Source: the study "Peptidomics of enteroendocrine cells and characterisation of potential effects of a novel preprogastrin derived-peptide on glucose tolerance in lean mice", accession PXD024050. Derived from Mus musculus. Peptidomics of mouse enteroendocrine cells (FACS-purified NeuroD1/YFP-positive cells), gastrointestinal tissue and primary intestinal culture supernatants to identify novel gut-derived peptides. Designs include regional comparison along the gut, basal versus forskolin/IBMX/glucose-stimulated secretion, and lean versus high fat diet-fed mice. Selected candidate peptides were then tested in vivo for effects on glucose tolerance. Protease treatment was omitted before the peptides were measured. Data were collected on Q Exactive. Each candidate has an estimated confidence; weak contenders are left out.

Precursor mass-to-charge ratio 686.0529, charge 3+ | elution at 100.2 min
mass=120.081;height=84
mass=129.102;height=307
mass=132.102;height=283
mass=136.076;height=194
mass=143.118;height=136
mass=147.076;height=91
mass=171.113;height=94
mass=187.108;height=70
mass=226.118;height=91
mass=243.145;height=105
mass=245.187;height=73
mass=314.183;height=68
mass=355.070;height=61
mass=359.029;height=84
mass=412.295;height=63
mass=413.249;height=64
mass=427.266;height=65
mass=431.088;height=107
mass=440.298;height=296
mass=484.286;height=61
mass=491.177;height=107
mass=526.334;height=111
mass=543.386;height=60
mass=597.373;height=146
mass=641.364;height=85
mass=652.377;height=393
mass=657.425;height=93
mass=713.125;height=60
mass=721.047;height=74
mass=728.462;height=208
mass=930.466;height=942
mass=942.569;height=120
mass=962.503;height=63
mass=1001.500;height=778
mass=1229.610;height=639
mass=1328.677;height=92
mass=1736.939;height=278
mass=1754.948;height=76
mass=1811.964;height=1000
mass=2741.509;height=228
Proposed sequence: VRLAPDYDALDVANKIGII (confidence 99%)
Modified residues: none; Molecular formula: C93H154N24O28; Calculated mass: 2055.1364 Da; Mass error: +0.2 ppm; Protein match: Large ribosomal subunit protein uL23 (Rpl23a, P62751); Location: 138-156; Taxon: Mus musculus; Observed mass: 2055.137 Da; Stretches of unproven order: V1-A4, P5-D6, Y7-D8, K15-I16
Identified fragments: 120.08 -> b2-NH3(2+), 132.10 -> y1, 136.08 -> imm. Y, 143.12 -> internal-VA-CO, 171.11 -> internal-VA, 243.15 -> internal-NK, 245.19 -> y2, 314.18 -> internal-ANK, 413.25 -> internal-VANK, 427.27 -> internal-ANKI, 440.30 -> b4, 491.18 -> internal-PDYD, 543.39 -> y5, 652.38 -> b6, 657.43 -> y6, 728.46 -> y7, 930.47 -> b8, 942.57 -> y9, 1001.50 -> b9, 1229.61 -> b11, 1328.68 -> b12, 1736.94 -> b16-H2O, 1754.95 -> b16, 1811.96 -> b17